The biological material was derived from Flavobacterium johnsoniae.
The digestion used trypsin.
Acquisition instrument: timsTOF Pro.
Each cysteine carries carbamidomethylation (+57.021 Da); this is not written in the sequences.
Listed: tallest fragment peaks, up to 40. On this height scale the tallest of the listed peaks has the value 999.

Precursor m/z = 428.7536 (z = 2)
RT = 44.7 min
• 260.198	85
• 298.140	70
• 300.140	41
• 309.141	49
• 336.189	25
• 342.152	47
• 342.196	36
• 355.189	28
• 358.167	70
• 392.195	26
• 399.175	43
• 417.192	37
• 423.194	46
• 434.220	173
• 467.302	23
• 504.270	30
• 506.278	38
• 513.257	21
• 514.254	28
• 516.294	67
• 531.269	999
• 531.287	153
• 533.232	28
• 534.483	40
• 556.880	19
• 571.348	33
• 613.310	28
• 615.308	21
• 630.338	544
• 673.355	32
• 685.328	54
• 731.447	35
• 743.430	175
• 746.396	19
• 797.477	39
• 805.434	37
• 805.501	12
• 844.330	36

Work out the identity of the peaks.
y4	434.220
y5 +P	531.269
y6 +V	630.338
y7 +I	743.430
y4-NH3	417.192
y5-NH3	514.254
y6-NH3	613.310
int(PMA)	300.140

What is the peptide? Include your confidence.
IIVPMAGR
Reliability: 90%

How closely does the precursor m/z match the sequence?
A theoretical m/z of 428.7573 puts the error at -8.6 ppm.

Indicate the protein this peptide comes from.
Nucleotidyltransferase (BKM63_06330, A0A1J7CS68), residues 3 to 10 (not unique: other genes encoding it, 1).